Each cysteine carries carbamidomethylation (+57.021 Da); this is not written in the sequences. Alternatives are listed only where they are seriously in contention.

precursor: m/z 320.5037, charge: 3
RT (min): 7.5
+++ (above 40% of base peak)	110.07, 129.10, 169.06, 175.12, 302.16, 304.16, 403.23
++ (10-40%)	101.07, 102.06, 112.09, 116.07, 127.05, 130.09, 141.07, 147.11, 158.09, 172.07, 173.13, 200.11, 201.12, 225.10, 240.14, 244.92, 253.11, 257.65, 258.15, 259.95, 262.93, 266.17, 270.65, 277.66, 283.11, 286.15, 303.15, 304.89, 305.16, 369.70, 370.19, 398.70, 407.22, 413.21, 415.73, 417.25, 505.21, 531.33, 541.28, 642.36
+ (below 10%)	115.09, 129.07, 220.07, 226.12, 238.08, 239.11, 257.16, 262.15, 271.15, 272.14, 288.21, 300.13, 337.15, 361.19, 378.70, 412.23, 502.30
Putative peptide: EGNQKVER (0.99)
Theoretical neutral mass: 958.4832 Da
Precursor mass error: +6.3 ppm
Protein: Optineurin (OPTN, Q96CV9)
Location: 242-249
Species: Homo sapiens
Precursor neutral mass: 958.489 Da
Assigned peaks: 175.12 [y1], 403.23 [y3], 304.16 [y2], 169.06 [b2-18], 102.06 [a1], 283.11 [b3-18], 407.22 [y7-17(2+)], 286.15 [y2-18], 415.73 [y7(2+)], 112.09 [immonium R-17], 642.36 [y5-17], 257.65 [y4-17(2+)], 266.17 [y4(2+)], 101.07 [immonium Q], 531.33 [y4], 158.09 [y1-17], 378.70 [y6-17(2+)], 257.16 [y4-18(2+)], 300.13 [int GNQ]

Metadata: Origin (species): Homo sapiens. Sample details: material: cell line; strain: TYKNU. Proteins were cut into peptides with trypsin. Dissociation method: HCD.